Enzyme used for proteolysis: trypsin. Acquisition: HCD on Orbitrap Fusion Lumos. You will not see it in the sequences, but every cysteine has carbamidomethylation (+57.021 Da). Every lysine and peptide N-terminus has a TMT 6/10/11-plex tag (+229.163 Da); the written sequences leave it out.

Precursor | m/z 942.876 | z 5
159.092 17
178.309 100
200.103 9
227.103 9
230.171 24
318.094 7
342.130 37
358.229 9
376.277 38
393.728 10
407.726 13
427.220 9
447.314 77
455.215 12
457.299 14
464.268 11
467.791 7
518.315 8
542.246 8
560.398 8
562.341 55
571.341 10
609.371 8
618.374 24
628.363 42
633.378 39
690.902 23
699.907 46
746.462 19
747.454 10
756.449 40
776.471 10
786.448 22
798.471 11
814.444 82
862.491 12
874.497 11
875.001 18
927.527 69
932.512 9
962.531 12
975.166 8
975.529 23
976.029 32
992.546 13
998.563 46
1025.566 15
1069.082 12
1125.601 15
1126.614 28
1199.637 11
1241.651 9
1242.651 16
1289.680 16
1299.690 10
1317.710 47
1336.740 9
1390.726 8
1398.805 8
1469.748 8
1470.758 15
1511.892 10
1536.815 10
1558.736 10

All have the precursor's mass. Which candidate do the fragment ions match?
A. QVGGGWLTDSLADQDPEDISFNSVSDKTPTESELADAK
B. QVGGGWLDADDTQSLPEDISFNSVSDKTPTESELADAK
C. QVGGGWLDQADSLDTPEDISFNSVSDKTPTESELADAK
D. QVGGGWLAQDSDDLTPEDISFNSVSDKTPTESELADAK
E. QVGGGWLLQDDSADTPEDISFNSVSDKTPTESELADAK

Option: D; peptide: QVGGGWLAQDSDDLTPEDISFNSVSDKTPTESELADAK.

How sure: 99%
Peak annotations:
imm(W): 159.092
int. AQ: 200.103
int. PE: 227.103
intact tag: 230.171
int. DSD: 318.094
int. PED: 342.130
b1: 358.229
y1: 376.277
int. DLTP: 427.220
y2: 447.314
int. PEDI: 455.215
b2: 457.299
int. PEDIS: 542.246
y3: 562.341
b4: 571.341
b5: 628.363
y4: 633.378
y5: 746.462
a6: 786.448
b6: 814.444
y12^2: 874.497
y12^2 iso1: 875.001
b7: 927.527
y7: 962.531
y14^2: 975.529
y14^2 iso1: 976.029
b8: 998.563
y17^2: 1125.601
b9: 1126.614
b10: 1241.651
y19^2: 1242.651
y10: 1289.680
y11: 1390.726
y23^2: 1469.748
b13: 1558.736